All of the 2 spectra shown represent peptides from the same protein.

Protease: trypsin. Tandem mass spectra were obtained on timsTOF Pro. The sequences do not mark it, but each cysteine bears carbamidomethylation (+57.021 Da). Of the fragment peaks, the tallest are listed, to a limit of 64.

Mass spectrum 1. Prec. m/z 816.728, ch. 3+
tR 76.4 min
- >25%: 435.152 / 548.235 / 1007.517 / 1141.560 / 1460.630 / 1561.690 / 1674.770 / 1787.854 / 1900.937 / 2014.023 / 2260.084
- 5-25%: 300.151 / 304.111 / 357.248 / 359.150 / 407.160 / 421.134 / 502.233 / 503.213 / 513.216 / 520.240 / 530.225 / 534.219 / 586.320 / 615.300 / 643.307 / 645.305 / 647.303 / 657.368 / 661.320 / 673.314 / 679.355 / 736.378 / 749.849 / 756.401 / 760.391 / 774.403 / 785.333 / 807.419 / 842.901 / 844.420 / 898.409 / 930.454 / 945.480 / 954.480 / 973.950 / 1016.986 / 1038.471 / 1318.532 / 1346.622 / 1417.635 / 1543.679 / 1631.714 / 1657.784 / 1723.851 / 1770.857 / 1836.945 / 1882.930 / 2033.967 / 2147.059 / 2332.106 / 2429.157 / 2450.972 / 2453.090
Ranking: {"STDMIILLTDGM(ox)PNSGEYHLPK": 0.99}
Ions assigned:
  1900.937 y17
  1674.770 y15
  1787.854 y16
  1141.560 y10
  2014.023 y18
  1561.690 y14
  548.235 b5
  435.152 b4
  1007.517 y18++
  1460.630 y13
  2260.084 y20
  661.320 b6
  774.403 b7
  304.111 b3
  520.240 a5
  530.225 b5-H2O
  1723.851 y16-CH4SO
  1836.945 y17-CH4SO
  673.314 y12++
  1882.930 y17-H2O
  1543.679 y14-H2O
  657.368 y5
  421.134 internal TDGM(ox)
  643.307 b6-H2O
  407.160 a4
  357.248 y3

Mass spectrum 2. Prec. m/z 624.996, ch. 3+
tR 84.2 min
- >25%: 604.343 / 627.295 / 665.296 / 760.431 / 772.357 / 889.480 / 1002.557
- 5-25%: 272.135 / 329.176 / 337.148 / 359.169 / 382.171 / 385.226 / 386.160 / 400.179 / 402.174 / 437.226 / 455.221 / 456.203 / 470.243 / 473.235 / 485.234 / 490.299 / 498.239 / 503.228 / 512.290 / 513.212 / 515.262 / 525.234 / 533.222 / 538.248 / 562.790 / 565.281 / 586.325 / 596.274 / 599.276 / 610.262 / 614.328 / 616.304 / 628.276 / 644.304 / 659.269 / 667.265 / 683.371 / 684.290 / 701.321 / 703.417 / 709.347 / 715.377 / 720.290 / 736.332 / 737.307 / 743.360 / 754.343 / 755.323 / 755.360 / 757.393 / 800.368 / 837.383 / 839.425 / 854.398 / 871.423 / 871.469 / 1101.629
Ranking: {"GSTNINNAVLEGVNMLVK": 0.99}
Ions assigned:
  760.431 y7
  889.480 y8
  604.343 y5
  1002.557 y9
  772.357 b8
  490.299 y4
  684.290 b7-NH3
  754.343 b8-H2O
  755.323 b8-NH3
  703.417 y6
  701.321 b7
  854.398 b9-NH3
  871.469 y8-H2O
  473.235 b5
  871.423 b9
  455.221 b5-H2O
  456.203 b5-NH3
  400.179 internal EGVN
  1101.629 y10

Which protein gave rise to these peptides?
Inter-alpha-trypsin inhibitor heavy chain H3 (LOC116035245, A0A8C9YZJ4, Sander lucioperca).

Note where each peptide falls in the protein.
GSTNINNAVLEGVNMLVK (371-388), STDMIILLTDGMPNSGEYHLPK (399-420).

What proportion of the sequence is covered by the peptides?
Coverage: 40 of 911 residues, 4%.